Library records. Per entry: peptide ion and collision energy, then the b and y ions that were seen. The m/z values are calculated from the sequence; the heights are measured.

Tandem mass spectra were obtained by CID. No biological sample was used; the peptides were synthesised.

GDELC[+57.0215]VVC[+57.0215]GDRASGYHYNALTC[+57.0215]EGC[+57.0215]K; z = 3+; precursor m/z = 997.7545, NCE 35
302.098 [3] [b3];
307.143 [2] [y2];
364.165 [11] [y3];
415.182 [5] [b4];
469.707 [2] [y8++];
493.208 [6] [y4];
526.729 [3] [y9++];
575.213 [4] [b5];
608.260 [2] [y10++];
631.269 [2] [b11++];
653.238 [15] [y5];
666.787 [1] [b12++];
674.281 [9] [b6];
676.790 [23] [y11++];
710.303 [3] [b13++];
738.814 [3] [b14++];
754.286 [40] [y6];
758.321 [7] [y12++];
773.350 [7] [b7];
786.832 [8] [y13++];
820.346 [7] [b15++];
830.348 [9] [y14++];
865.867 [9] [y15++];
867.370 [37] [y7];
888.875 [66] [b16++];
933.380 [12] [b8];
938.407 [31] [y8];
943.917 [67] [y16++];
970.407 [37] [b17++];
1001.431 [1] [y17++];
1027.428 [29] [b18++];
1029.941 [40] [y18++];
1052.450 [53] [y9];
1062.947 [42] [b19++];
1105.429 [12] [b10];
1109.957 [79] [y19++];
1119.489 [34] [b20++];
1159.491 [100] [y20++];
1170.013 [9] [b21++];
1209.025 [57] [y21++];
1215.513 [60] [y10];
1250.028 [4] [b22++];
1261.530 [6] [b11];
1289.041 [83] [y22++];
1314.549 [34] [b23++];
1332.567 [7] [b12];
1343.060 [14] [b24++];
1345.583 [8] [y23++];
1352.572 [14] [y11];
1410.104 [8] [y24++];
1419.599 [8] [b13];
1423.075 [7] [b25++];
1467.617 [3] [y25++];
1476.621 [6] [b14];
1515.635 [1] [y12];
1572.657 [3] [y13];
1639.684 [21] [b15];
1659.689 [1] [y14];
1776.743 [2] [b16];
1886.827 [1] [y16]

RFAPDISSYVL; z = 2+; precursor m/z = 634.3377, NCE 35
231.170 [3] [y2];
375.214 [2] [b3];
437.725 [2] [b8++];
519.256 [15] [b9++];
568.790 [100] [b10++];
700.378 [5] [b6];
787.410 [2] [b7];
874.442 [3] [b8];
893.461 [2] [y8];
1037.505 [18] [b9];
1136.573 [2] [b10]

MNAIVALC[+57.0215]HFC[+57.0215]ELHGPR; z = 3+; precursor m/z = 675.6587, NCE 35
246.091 [7] [b2];
317.128 [15] [b3];
329.193 [2] [y3];
430.212 [5] [b4];
466.252 [2] [y4];
508.243 [2] [y8++];
529.280 [3] [b5];
576.772 [2] [y9++];
579.336 [1] [y5];
600.317 [3] [b6];
656.787 [11] [y10++];
659.299 [3] [b11++];
713.401 [15] [b7];
748.848 [49] [y12++];
798.382 [100] [y13++];
848.891 [3] [b14++];
854.924 [46] [y14++];
868.409 [2] [y7];
877.402 [1] [b15++];
890.443 [53] [y15++];
947.464 [23] [y16++]

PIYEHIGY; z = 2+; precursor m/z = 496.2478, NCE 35
182.081 [15] [y1];
211.144 [21] [b2];
239.103 [15] [y2];
320.658 [11] [b5++];
352.187 [9] [y3];
374.207 [4] [b3];
377.200 [13] [b6++];
405.711 [34] [b7++];
447.721 [3] [y7++];
489.246 [5] [y4];
503.250 [2] [b4];
618.288 [8] [y5];
640.309 [43] [b5];
753.393 [22] [b6];
781.352 [100] [y6];
810.414 [15] [b7];
894.436 [12] [y7]

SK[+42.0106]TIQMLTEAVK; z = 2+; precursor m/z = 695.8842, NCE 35
246.181 [3] [y2];
258.145 [24] [b2];
317.218 [7] [y3];
359.193 [28] [b3];
446.261 [16] [y4];
460.250 [2] [y8++];
472.277 [6] [b4];
473.257 [1] [b8++];
516.792 [1] [y9++];
547.309 [25] [y5];
567.315 [2] [y10++];
573.297 [4] [b10++];
600.335 [9] [b5];
622.831 [2] [b11++];
652.368 [6] [y11++];
660.393 [19] [y6];
731.376 [6] [b6];
791.433 [33] [y7];
844.460 [9] [b7];
919.492 [61] [y8];
945.507 [7] [b8];
1032.576 [37] [y9];
1074.550 [6] [b9];
1133.623 [100] [y10];
1145.587 [6] [b10];
1244.656 [22] [b11]

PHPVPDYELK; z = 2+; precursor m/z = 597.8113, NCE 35
235.119 [38] [b2];
260.197 [1] [y2];
431.240 [2] [b4];
549.285 [5] [y9++];
552.303 [3] [y4];
643.320 [2] [b6];
764.383 [4] [y6];
935.426 [4] [b8];
960.504 [100] [y8]